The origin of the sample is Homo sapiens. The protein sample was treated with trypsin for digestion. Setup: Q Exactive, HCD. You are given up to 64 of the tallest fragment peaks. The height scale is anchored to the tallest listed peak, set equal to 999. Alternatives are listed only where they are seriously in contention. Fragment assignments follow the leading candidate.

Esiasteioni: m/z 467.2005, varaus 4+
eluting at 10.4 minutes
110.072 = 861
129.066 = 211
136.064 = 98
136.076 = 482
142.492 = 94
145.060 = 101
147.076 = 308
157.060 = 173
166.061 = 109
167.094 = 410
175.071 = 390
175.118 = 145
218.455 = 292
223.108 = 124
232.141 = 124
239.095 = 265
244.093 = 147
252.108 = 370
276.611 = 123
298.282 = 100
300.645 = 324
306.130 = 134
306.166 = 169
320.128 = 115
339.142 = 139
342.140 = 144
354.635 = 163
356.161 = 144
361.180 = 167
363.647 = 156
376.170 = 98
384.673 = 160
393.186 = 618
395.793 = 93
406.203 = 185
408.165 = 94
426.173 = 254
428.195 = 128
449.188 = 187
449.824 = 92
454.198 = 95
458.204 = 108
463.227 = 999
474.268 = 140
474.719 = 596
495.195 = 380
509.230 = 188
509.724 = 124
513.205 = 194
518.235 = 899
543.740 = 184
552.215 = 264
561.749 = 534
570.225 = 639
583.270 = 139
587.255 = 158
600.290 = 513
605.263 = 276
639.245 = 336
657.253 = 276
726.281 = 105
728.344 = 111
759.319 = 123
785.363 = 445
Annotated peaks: 175.118: y1+; 406.203: y4+; 463.227: y5+; 600.290: y6+; 300.645: y6++; 728.344: y7+; 785.363: y8+; 393.186: y8++; 474.719: y9++; 518.235: y10++; 561.749: y11++; 605.263: y12++; 252.108: b2+; 339.142: b3+; 426.173: b4+; 513.205: b5+; 570.225: b6+; 657.253: b7+; 223.108: y5-H2O++; 356.161: y7-NH3++; 384.673: y8-NH3++; 509.230: y10-H2O++; 509.724: y10-NH3++; 408.165: b4-H2O+; 495.195: b5-H2O+; 552.215: b6-H2O+; 276.611: b6-H2O++; 639.245: b7-H2O+; 320.128: b7-H2O++; 726.281: b8-H2O+; 363.647: b8-H2O++; 167.094: a1+; 145.060: internal GS; 147.076: internal SS-CO; 157.060: internal SS-H2O; 175.071: internal SS; 110.072: Imm-H; 136.076: Imm-Y
Shortlist:
- H[Carbamidomethyl]GSSSGSSSSYGQHGSGSR, 0.50
- [Carbamidomethyl]-HGSSSGSSSSYGQHGSGSR, 0.20
The site of the modification is ambiguous.
Observed mass: 1864.773 Da